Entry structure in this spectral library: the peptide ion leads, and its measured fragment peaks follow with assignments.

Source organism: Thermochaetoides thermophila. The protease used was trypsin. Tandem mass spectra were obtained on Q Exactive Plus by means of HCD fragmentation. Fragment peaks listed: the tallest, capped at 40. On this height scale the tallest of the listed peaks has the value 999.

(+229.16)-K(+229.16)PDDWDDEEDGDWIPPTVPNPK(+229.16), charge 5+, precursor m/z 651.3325
159.09	263	immonium W
173.46	128	?
212.10	90	?
230.17	159	tag ion
376.27	318	y1
386.14	89	?
395.23	123	int. PPTV
406.77	183	?
457.77	109	b4++
473.33	417	y2
491.30	124	y7++
511.84	164	?
534.34	209	?
539.83	437	y8++
568.36	96	?
568.86	739	?
582.63	104	?
608.32	91	b6++
625.40	419	?
649.37	84	?
665.84	129	b7++
670.38	110	?
675.93	104	?
684.42	321	y4
689.40	365	y10++
689.93	971	?
726.92	102	?
727.43	128	?
730.36	133	b8++
746.97	82	?
794.88	100	b9++
800.54	185	?
803.45	89	?
852.39	141	b10++
864.43	115	?
865.44	130	?
872.94	103	?
873.43	999	?
938.42	655	b12++
1031.46	113	b13++
Confidence: 0.99

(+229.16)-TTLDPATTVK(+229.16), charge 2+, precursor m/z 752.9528
169.10	50	int. PA
173.46	35	?
230.17	331	tag ion
240.13	34	?
248.18	38	?
303.22	42	a1
331.22	142	b1
376.27	270	y1
429.78	82	?
432.26	102	b2
473.33	42	?
475.34	82	y2
528.83	48	?
542.82	193	?
545.35	104	b3
572.40	60	?
576.39	74	y3
580.36	45	?
591.35	34	?
626.87	83	?
660.38	999	b4
677.44	78	y4
688.40	35	?
730.43	33	?
730.94	101	?
743.95	108	prec-H2O++
748.48	32	y5
788.44	41	?
807.45	45	?
827.52	36	y6-H2O
828.46	35	b6
845.53	843	y6
935.50	51	?
960.56	104	y7
1073.64	39	y8
1129.63	32	b9
1174.68	63	y9
1275.73	43	?
1346.77	55	?
1347.77	181	?
Confidence: 0.99

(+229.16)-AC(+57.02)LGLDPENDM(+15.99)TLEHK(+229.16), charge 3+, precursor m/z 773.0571
110.07	57	immonium H
227.10	43	int. PE
230.17	135	tag ion
248.18	69	?
257.17	106	y2++
301.21	42	b1
304.16	47	?
312.69	52	y3-H2O++
341.14	31	int. PEN
376.27	232	y1
378.23	31	y4++
390.71	65	?
428.76	33	y5++
456.17	104	int. DPEN
461.24	79	b2
502.28	29	y6++
513.33	338	y2
515.30	28	?
574.32	83	b3
624.37	79	y3-H2O
631.34	164	b4
642.38	249	y3
652.36	61	?
689.35	31	?
697.86	120	y10-CH4SO++
716.43	42	a5
729.86	87	y10++
744.43	162	b5
745.72	36	?
746.05	66	?
751.72	131	prec-CH4SO+++
755.46	139	y4
856.51	108	y5
858.45	35	?
859.45	999	b6
939.55	52	y6-CH4SO
1054.57	29	y7-CH4SO
1085.55	87	b8
1199.59	34	b9
1314.62	46	b10
Confidence: 0.99

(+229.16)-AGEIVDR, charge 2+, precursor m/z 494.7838
112.09	65	immonium R-NH3
116.07	47	?
158.06	41	?
158.09	95	y1-NH3
173.47	47	?
175.12	999	y1
229.08	147	?
230.17	177	tag ion
248.18	61	?
273.12	184	y2-NH3
290.14	32	y2
328.15	64	?
330.23	69	a2
358.23	143	b2
376.27	35	?
433.30	48	?
459.28	56	a3
473.77	31	?
475.34	51	?
485.78	44	prec-H2O++
486.27	89	prec-NH3++
487.27	439	b3
502.30	157	y4
561.35	165	?
572.36	49	a4
588.43	39	?
600.35	502	b4
631.34	132	y5
660.42	58	?
671.43	35	a5
699.42	253	b5
742.37	36	?
759.40	111	?
813.42	35	?
814.45	774	b6
816.42	84	?
830.43	148	?
831.43	514	?
833.44	465	?
834.44	686	?
Confidence: 0.98